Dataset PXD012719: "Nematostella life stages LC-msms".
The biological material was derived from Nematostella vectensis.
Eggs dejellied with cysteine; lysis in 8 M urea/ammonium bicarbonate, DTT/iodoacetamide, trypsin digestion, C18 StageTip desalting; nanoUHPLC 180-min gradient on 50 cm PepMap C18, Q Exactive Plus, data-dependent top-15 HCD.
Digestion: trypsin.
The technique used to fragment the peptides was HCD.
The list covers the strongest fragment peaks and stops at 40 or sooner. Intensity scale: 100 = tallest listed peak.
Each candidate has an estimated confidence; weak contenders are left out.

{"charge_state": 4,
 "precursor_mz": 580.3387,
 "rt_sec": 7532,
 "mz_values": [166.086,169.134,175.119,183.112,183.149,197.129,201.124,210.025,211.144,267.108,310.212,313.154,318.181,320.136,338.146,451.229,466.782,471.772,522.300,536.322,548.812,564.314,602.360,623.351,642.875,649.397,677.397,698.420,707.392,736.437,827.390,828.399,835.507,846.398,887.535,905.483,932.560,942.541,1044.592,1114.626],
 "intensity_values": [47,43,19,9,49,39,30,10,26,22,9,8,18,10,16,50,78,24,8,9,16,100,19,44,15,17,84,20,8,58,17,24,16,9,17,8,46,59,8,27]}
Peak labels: 183.11 int. IS-H2O, 183.15 int. LP-CO, 201.12 int. IS, 211.14 int. LP, 267.11 b2, 318.18 int. LFG, 320.14 b3-H2O, 338.15 b3, 451.23 b4, 471.77 y8++, 522.30 y9++, 536.32 a5, 548.81 y10-H2O++, 564.31 b5, 642.88 y12++, 677.40 b6, 698.42 y6, 707.39 y13-H2O++, 887.54 b8, 942.54 y8, 1114.63 y10
Ranked matches:
1) HEAIILPLFGIATPFHISTIK (prob. 99%)
Calculated monoisotopic mass: 2317.3198 Da
Bond coverage: 11 of 20
Source protein: FACT complex subunit (NEMVEDRAFT_v1g247576, A7SV15)
Residues: 546-566
Species: Nematostella vectensis
Measured neutral mass: 2317.326 Da
Order not shown by the fragments: H1-E2, P7-L8, G10-I11, P14-F15, H16-K21